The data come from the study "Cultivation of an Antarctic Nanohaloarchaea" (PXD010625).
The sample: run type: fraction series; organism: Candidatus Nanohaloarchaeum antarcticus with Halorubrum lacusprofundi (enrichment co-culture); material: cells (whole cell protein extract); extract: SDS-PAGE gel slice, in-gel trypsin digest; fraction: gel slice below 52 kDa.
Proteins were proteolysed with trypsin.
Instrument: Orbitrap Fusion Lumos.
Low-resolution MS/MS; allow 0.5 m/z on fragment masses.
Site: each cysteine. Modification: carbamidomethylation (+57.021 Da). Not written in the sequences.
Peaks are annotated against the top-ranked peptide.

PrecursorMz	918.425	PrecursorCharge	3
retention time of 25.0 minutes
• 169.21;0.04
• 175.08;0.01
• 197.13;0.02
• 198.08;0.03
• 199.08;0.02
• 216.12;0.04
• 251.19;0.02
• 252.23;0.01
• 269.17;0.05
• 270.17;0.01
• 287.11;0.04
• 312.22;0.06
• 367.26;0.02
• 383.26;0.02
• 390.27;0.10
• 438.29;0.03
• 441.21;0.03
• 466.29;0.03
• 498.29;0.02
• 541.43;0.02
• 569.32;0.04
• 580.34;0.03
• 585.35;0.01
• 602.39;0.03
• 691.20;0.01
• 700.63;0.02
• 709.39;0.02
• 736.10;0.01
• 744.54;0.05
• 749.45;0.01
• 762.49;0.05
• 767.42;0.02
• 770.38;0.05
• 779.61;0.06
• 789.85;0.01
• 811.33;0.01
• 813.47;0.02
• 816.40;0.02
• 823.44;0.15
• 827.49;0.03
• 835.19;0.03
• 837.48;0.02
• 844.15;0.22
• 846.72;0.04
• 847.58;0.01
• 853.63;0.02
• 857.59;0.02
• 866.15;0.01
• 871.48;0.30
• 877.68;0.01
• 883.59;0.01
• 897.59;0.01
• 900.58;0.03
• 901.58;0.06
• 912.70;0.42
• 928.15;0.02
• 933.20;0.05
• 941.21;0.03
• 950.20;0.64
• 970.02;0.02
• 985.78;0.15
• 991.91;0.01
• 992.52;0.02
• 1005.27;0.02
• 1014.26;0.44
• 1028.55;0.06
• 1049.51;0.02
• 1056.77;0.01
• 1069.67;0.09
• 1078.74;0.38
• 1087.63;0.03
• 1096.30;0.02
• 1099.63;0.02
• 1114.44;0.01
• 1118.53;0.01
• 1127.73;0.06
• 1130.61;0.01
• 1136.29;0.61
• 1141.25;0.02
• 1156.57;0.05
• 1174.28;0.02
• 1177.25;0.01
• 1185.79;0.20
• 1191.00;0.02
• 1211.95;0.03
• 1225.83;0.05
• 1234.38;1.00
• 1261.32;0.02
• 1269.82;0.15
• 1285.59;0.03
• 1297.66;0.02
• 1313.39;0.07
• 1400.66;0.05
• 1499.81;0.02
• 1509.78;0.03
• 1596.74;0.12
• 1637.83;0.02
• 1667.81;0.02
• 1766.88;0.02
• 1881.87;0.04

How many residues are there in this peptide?
A total of 27 residues.

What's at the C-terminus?
Arginine (R).

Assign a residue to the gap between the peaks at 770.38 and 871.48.
A difference of 101.10 is observed; it matches threonine (T), residue mass 101.05.

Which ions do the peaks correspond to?
b2-H2O (198.08), b2 (216.12), b3-H2O (269.17), b3 (287.11), b4-NH3 (367.26), y3 (390.27), b5-NH3 (466.29), b6-H2O (580.34), y5 (602.39), y13(2+) (700.63), b8-NH3 (767.42), y7 (770.38), y15(2+) (779.61), y24(3+) (823.44), a9 (827.49), y16(2+) (844.15), y8 (871.48), y17(2+) (901.58), parent-H2O(3+) (912.70), y18(2+) (950.20), y19(2+) (985.78), y20(2+) (1014.26), y21-H2O(2+) or y10-H2O (1069.67), y21(2+) (1078.74), y10 (1087.63), y22(2+) (1136.29), y23(2+) (1185.79), y24(2+) (1234.38), y25(2+) (1269.82), y26(2+) (1313.39), y18-NH3 (1881.87)

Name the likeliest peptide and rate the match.
#1 QSAPVDEGAPDESAGRVTDTPAPDSQR (very strong)

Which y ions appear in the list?
y3, y5, y7, y8, y10, y13, y15, y16, y17, y18, y19, y20, y21, y22, y23, y24, y25 and y26.

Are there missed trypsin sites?
1: after R16.